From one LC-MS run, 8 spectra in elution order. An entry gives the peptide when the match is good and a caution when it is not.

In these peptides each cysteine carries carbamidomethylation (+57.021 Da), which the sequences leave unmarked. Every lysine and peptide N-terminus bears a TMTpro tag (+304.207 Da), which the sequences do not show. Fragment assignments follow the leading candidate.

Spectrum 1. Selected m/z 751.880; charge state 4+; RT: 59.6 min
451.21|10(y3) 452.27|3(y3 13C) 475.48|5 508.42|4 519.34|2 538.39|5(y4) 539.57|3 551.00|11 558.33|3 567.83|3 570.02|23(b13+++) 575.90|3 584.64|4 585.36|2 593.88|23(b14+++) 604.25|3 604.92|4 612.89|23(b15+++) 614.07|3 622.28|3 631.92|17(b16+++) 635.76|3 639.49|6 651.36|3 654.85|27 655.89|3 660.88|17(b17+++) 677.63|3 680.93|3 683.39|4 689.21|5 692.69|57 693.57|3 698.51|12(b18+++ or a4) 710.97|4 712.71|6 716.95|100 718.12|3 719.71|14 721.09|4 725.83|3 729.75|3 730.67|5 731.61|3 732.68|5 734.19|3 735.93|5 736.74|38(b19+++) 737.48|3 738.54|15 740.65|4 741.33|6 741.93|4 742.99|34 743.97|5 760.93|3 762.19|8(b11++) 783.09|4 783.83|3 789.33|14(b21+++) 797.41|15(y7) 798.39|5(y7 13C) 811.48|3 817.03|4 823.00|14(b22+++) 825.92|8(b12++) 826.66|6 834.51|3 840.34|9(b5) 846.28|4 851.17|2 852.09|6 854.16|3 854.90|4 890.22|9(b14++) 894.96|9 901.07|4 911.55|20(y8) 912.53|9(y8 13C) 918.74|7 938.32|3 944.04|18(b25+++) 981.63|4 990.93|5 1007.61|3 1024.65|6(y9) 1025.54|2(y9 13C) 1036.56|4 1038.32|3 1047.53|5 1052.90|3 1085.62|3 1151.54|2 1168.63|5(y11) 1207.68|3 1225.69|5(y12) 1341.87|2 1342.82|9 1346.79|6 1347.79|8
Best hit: QVHGNGHFELVQGAGGSLNGTTSFER at M+1
Confidence in the match: 0.75
Lower-ranked matches: QVHGN(deam)GHFELVQGAGGSLNGTTSFER (0.20)
Neutral mass: 3003.491 Da (M+1 peak)

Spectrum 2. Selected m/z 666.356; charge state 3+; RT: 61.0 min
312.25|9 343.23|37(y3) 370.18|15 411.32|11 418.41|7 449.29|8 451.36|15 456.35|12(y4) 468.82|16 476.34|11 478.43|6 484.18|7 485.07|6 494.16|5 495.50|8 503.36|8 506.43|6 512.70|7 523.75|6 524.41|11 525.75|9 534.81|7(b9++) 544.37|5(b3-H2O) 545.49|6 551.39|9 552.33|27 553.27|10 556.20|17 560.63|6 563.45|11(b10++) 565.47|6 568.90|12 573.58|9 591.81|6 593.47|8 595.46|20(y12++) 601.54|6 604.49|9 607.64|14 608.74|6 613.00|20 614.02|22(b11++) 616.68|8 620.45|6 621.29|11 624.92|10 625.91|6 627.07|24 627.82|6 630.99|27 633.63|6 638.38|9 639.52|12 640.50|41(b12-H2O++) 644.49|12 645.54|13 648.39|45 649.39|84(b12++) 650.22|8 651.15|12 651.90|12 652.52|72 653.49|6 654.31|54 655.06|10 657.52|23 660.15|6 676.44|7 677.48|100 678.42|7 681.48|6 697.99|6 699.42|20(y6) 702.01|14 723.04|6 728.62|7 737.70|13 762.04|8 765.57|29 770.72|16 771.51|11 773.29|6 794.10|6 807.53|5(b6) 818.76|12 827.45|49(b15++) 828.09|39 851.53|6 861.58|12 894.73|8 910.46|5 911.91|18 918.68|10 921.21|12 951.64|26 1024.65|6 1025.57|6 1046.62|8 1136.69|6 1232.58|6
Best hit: GISGSTFGGGTADQLPAR at M+1
Confidence in the match: 0.70
Neutral mass: 1996.046 Da (M+1 peak)

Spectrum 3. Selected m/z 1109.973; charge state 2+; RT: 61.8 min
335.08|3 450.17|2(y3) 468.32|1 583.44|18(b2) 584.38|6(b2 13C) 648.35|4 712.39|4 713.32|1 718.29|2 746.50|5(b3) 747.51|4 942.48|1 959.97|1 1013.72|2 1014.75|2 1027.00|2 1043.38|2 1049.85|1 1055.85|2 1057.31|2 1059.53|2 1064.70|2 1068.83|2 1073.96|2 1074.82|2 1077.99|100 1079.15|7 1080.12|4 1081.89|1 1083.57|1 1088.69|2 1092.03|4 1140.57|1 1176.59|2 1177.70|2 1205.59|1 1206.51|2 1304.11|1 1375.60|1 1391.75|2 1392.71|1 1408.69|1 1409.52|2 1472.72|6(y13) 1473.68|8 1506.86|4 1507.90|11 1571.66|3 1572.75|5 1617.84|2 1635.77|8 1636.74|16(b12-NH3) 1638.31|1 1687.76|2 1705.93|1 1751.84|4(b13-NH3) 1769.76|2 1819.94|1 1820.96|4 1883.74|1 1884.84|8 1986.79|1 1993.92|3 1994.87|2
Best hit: YDYPGLYSGSDMDDCR at M+1
Confidence in the match: 0.90
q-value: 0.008 | Organism: Streptomyces venezuelae | Neutral mass: 2217.931 Da (M+1 peak)

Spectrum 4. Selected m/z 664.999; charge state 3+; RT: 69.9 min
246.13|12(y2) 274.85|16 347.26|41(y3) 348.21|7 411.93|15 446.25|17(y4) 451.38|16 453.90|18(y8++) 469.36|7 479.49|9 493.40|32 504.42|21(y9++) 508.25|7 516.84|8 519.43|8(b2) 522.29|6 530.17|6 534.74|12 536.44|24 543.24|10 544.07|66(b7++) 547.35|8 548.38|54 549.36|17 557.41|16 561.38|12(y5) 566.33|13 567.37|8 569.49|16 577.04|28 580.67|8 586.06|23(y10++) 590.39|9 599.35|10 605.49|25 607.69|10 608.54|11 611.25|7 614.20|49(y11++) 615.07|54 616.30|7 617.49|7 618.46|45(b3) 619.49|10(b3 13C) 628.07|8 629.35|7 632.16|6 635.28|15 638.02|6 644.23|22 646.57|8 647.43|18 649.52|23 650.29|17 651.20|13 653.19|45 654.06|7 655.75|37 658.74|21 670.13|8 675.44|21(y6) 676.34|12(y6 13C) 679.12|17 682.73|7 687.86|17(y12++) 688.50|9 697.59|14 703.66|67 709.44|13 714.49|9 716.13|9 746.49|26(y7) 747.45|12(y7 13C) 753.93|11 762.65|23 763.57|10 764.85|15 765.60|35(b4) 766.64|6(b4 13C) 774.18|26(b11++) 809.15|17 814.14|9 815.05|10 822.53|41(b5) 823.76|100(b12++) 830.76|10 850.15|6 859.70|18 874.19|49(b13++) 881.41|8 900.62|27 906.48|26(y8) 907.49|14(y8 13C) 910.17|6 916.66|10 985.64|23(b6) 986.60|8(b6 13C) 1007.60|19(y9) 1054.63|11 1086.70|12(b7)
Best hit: DVVFGYTCANDVTAR at M+1
Confidence in the match: 0.99
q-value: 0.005 | Organism: Streptomyces venezuelae | Neutral mass: 1991.975 Da (M+1 peak)

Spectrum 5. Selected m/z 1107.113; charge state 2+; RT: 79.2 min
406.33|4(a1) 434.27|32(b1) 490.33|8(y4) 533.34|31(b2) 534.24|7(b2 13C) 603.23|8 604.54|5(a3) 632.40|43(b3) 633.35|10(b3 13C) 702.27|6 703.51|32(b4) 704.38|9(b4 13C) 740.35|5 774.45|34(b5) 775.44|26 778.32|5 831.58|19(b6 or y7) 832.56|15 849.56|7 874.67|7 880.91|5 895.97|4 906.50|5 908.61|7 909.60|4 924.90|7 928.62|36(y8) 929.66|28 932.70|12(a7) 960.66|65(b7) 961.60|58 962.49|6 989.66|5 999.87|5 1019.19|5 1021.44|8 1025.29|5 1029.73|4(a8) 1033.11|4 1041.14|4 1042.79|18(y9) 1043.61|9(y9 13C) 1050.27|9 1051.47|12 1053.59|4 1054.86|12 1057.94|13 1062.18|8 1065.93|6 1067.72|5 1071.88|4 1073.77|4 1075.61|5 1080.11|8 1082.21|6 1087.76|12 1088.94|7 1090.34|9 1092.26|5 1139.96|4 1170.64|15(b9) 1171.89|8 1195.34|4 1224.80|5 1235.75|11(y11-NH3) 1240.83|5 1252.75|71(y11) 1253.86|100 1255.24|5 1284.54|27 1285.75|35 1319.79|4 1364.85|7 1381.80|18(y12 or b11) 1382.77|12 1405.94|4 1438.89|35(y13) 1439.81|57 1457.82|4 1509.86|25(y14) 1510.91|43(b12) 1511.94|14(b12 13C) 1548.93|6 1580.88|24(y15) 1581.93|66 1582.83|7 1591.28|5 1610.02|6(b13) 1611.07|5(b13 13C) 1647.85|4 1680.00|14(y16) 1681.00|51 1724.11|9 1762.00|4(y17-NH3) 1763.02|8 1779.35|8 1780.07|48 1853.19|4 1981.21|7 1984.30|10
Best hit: EVVAAGEPLNPEVIESVR at M+1
Confidence in the match: 0.95
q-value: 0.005 | Organism: Streptomyces venezuelae | Neutral mass: 2212.211 Da (M+1 peak)

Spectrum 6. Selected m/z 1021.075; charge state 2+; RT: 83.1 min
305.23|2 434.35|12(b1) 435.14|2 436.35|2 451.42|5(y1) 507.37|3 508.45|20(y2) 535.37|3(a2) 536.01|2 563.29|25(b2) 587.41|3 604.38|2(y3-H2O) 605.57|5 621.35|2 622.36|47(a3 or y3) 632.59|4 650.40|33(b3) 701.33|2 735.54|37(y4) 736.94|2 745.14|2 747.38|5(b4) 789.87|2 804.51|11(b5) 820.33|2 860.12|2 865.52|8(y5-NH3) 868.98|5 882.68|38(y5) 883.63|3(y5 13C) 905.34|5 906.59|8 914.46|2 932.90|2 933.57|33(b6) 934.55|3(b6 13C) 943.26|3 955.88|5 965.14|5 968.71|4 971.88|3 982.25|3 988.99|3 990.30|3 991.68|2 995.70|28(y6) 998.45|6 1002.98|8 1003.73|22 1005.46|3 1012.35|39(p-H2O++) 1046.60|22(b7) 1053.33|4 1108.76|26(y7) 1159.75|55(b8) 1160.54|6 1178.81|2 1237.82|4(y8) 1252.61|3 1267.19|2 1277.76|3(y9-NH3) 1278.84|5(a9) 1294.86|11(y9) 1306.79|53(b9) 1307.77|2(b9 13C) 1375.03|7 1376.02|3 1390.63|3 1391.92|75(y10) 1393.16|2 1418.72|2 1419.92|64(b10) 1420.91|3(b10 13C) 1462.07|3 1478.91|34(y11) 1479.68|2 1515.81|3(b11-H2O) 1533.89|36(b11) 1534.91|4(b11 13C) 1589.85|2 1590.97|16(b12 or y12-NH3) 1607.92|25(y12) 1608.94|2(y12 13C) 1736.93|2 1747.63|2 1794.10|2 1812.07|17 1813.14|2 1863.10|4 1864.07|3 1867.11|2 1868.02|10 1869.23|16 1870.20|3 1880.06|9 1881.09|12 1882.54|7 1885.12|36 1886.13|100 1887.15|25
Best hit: EESPGELLFINGK
Confidence in the match: 0.99
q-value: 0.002 | Organism: Streptomyces venezuelae | Neutral mass: 2040.135 Da

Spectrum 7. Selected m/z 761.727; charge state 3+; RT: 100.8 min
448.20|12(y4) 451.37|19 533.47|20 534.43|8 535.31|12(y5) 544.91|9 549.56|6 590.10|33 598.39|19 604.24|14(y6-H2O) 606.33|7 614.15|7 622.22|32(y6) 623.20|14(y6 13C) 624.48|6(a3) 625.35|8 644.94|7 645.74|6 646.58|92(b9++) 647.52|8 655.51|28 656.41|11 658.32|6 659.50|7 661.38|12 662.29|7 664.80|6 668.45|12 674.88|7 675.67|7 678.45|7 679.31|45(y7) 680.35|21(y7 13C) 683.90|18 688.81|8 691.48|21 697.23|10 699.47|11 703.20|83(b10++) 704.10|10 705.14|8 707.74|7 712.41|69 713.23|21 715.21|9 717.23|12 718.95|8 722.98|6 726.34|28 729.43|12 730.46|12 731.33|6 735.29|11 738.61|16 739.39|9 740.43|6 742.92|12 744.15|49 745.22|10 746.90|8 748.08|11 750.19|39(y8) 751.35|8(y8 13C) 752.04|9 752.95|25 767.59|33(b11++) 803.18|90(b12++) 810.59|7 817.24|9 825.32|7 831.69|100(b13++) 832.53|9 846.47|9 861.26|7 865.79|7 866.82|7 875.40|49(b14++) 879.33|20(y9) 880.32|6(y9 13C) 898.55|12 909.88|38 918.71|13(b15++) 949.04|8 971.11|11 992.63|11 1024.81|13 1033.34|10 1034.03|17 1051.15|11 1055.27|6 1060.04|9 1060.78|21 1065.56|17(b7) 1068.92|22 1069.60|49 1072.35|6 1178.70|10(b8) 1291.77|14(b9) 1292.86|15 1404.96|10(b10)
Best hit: LSFEQGVLILEAGSSDDAQ
Confidence in the match: 0.90
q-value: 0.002 | Neutral mass: 2282.159 Da

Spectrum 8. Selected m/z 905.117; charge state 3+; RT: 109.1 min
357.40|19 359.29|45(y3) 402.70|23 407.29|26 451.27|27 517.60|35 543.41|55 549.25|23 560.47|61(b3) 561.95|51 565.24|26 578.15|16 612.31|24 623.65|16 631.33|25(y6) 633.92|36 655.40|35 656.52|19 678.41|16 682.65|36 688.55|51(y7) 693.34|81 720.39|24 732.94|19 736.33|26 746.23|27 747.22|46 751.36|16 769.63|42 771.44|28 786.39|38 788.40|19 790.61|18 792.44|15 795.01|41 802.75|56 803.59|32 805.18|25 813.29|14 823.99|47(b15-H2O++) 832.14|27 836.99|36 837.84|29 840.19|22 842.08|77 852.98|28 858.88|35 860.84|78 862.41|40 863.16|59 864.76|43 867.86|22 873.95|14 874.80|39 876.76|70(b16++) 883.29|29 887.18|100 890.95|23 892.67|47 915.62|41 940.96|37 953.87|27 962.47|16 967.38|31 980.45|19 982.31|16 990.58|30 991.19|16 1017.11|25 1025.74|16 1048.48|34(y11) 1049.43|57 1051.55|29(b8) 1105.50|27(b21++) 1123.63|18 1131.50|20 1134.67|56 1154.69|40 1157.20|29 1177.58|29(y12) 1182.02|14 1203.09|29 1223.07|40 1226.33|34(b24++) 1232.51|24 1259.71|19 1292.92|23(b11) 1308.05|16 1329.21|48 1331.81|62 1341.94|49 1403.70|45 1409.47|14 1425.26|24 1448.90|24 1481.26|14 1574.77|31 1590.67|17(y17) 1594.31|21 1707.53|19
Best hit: AIASGVTFAVAAGN(deam)ESSDAGQGSPSR at M+1
Confidence in the match: 0.65
Neutral mass: 2712.329 Da (M+1 peak)

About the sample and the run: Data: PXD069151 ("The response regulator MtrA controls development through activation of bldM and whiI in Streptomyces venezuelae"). The analysed material came from Streptomyces venezuelae. Conditions of this sample: strain: NRRL B-65442; material: mycelium from agar colonies; time: 5 days; mixed channels: wild type and mtrA deletion, each on MYM agar and R2YE agar; genome: NZ_CP018074.1. Peptides were produced with trypsin as the protease. MS2 spectra: CID, acquired on Orbitrap Eclipse. Fragments were measured at unit resolution, so match them within 0.5 m/z.